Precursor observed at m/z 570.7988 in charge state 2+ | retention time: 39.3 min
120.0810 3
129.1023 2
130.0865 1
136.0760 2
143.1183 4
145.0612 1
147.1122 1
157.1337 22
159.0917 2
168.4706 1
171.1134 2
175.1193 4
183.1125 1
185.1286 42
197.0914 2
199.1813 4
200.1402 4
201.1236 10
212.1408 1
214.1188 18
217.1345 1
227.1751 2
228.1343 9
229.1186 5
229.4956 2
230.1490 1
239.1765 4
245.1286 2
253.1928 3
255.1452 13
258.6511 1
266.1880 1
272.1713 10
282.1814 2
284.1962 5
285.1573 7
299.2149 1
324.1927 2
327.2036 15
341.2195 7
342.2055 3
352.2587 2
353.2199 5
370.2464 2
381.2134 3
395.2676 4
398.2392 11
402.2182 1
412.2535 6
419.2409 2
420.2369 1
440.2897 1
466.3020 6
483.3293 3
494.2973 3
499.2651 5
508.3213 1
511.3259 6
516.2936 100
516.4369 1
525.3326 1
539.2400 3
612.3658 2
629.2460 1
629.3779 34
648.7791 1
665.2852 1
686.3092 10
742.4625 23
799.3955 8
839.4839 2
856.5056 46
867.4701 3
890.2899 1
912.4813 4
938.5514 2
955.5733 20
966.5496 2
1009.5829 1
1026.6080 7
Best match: DIILFGC(cam)FR (good, 90%)
Modifications: carbamidomethylation on C7
Molecular formula: C53H81N13O13S
Calculated monoisotopic mass: 1139.5798 Da
Explained intensity: 9%
Backbone bonds with an ion: 5 of 8
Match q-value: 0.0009
Peaks accounted for: [(120.0810, "imm. F"), (175.1193, "y1"), (201.1236, "a2"), (229.1186, "b2"), (324.1927, "b3-H2O"), (342.2055, "b3"), (539.2400, "y4"), (686.3092, "y5"), (799.3955, "y6"), (912.4813, "y7")]
Apparently also in the isolation window: LAVNLIPFPR [z=2] - b2 185.1286, y2 272.1713, b3 284.1962, b4 398.2392, y3 419.2409, b5 511.3259, y4 516.2936, y5 629.3779, y6 742.4625, y7 856.5056, y8 955.5733, y9 1026.6080

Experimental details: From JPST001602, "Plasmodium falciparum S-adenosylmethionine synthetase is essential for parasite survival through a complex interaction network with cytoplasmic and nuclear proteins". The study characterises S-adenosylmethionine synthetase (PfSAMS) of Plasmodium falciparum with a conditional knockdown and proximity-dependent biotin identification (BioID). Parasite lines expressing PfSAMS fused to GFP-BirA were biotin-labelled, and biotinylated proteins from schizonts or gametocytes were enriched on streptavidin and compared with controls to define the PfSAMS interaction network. Conditions of this sample: organism: Plasmodium falciparum; strain: NF54; extract: streptavidin pull-down of biotinylated proteins; method: nanoLC-MS/MS Orbitrap Exploris 480 DDA positive mode. The protease used was trypsin. How were the ions fragmented? By HCD.